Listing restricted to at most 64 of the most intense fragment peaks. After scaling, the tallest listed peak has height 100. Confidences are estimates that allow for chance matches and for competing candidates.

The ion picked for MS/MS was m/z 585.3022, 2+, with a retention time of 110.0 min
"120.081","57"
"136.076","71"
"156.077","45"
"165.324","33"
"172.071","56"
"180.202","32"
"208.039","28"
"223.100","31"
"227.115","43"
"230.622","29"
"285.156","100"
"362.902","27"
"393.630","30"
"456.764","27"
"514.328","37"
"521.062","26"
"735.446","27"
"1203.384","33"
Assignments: b2 (172.071), b3 (285.156), imm(F) (120.081)
First choice: GNLLFSFESR (tentative)
Observed mass: 1168.590 Da

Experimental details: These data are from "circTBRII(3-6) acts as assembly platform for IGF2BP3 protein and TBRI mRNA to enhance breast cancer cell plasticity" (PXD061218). Sample species: Homo sapiens. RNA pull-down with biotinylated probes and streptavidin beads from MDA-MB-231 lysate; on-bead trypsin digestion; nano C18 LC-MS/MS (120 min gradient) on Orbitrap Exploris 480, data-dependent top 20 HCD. Experimental condition: strain: MDA-MB-231; material: cell lysate; extract: RNA pull-down with biotinylated antisense probe, on-bead tryptic digest. Peptides were produced with trypsin as the protease. Fragmentation was carried out by HCD, with Orbitrap Exploris 480 as the instrument.